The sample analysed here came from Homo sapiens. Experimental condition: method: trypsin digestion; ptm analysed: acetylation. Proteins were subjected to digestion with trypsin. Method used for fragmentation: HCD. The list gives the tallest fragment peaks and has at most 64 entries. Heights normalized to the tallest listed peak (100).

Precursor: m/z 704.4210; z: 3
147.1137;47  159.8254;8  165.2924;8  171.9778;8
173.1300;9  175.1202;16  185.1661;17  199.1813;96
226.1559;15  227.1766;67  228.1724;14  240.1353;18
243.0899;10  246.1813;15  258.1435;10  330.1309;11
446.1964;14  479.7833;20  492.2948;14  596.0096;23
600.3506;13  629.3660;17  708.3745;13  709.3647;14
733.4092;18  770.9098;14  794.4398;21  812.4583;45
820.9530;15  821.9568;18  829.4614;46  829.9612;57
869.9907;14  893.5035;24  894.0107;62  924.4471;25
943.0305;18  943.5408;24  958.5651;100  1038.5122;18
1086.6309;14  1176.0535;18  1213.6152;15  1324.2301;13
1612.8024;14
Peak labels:
y8	958.5651
a2	199.1813
b2	227.1766
y14(2+) isotope	829.9612
y1	147.1137
y14(2+)	829.4614
y15(2+)	893.5035
y8(2+)	479.7833
internal EK-18	240.1353
y16(2+)	943.0305
y6	733.4092
y14-17(2+)	820.9530
y2	246.1813
internal KP	226.1559
y2-18	228.1724
internal AEE	330.1309
internal EK	258.1435
Proposed sequence: LLVKAEELEKPKETEKVK (strong, 90%)
PTMs: none
Formula: C95H167N23O30
Precursor mass error: +7.7 ppm
Observed mass: 2110.241 Da